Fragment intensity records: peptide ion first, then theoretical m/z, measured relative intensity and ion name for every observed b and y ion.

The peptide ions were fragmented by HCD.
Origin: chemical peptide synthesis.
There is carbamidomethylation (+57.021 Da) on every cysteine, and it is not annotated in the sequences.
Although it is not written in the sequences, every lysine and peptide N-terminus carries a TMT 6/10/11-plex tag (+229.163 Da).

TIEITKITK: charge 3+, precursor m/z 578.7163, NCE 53
331.2179 100 b1
376.2757 38 y1
444.3019 40 b2
474.3363 1 y4++
477.3234 37 y2
572.8707 2 b6++
573.3445 85 b3
590.4075 14 y3
686.4286 16 b4
787.4763 8 b5

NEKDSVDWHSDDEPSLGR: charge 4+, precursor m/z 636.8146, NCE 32
175.1190 4 y1
232.1404 1 y2
265.1583 1 y5++
432.2565 1 y4
473.2739 9 b4++
516.7899 2 b5++
523.9402 5 b9+++
529.3093 18 y5
552.9509 5 b10+++
556.7520 9 y10++
566.3242 2 b6++
591.2932 7 b11+++
623.8376 100 b7++
629.6356 12 b12+++
649.7916 17 y11++
658.3519 9 y6
672.6497 9 b13+++
716.8773 19 b8++
734.3484 2 y17+++
773.3788 6 y7
785.4067 2 b9++
790.7132 1 b17+++
888.4058 9 y8
975.4378 26 y9
1008.4710 1 b13++
1112.4967 2 y10

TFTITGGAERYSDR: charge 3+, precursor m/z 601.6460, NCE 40
175.1190 100 y1
290.1459 4 y2
331.2179 21 b1
348.6748 12 y5++
377.1779 10 y3
413.1961 1 y6++
448.7147 2 y7++
477.2254 2 y8++
478.2863 35 b2
505.7361 5 y9++
540.2413 21 y4
556.2599 6 y10++
579.3340 73 b3
612.8020 5 y11++
632.3484 4 b10++
663.3259 7 y12++
692.4180 19 b4
696.3423 1 y5
736.8600 13 y13++
757.3961 2 b12++
793.4657 5 b5
814.9095 20 b13++
850.4872 3 b6
907.5087 8 b7
978.5458 4 b8
1010.4650 2 y9
1107.5884 3 b9
1111.5127 3 y10
1472.7129 6 y13

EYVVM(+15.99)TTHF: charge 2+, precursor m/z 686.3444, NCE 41
166.0863 2 y1
303.1452 30 y2
359.2128 25 b1
404.1928 4 y3
505.2405 2 y4
522.2761 57 b2
621.3445 100 b3
720.4130 72 b4
867.4484 10 b5
968.4960 3 b6